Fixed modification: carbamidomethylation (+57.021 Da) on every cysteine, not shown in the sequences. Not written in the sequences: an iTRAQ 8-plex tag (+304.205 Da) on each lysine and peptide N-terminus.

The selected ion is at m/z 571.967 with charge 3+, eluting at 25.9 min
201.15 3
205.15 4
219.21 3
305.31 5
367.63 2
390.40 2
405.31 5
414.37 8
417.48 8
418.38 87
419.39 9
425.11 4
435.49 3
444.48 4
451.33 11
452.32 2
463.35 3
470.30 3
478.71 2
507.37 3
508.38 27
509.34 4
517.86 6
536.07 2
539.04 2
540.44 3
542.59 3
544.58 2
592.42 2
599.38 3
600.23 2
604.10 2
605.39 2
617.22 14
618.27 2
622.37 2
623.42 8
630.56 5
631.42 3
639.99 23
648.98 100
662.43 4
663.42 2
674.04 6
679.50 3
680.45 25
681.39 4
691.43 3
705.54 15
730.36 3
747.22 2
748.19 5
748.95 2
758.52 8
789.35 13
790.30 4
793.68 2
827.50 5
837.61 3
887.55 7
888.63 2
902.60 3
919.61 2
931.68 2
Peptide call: LPDQEM[Oxidation]GDGK
Confidence: confident, 99%
Chemical formula: C58[13C]14H120N18[15N]2O25S | Theoretical neutral mass: 1712.8865 Da | Matched intensity: 68% | Bonds covered: 8 of 9 | From protein: Brefeldin A-inhibited guanine nucleotide-exchange protein 2 (Arfgef2, Q7TSU1) | Measured neutral mass: 1712.879 Da | Order taken from the database: P2-D3
Annotation: 390.40 = a1, 414.37 = y5++, 418.38 = b1, 419.39 = b1 isotope, 451.33 = y1, 452.32 = y1 isotope, 508.38 = y2, 509.34 = y2 isotope, 517.86 = b6++, 605.39 = y3-H2O, 623.42 = y3, 630.56 = b3, 639.99 = y9-H2O++, 648.98 = y9++, 662.43 = y4-H2O, 680.45 = y4, 681.39 = y4 isotope, 758.52 = b4, 827.50 = y5, 887.55 = b5, 888.63 = b5 isotope

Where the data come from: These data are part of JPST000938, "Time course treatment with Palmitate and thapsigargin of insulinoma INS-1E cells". The material is from Rattus rattus. Conditions of this sample: material: INS-1E insulinoma cells; strain: INS-1E. Enzyme: trypsin. Peptides were fragmented with CID and the spectra were recorded on LTQ Orbitrap Velos. The fragment scans are low resolution (about ±0.5 m/z).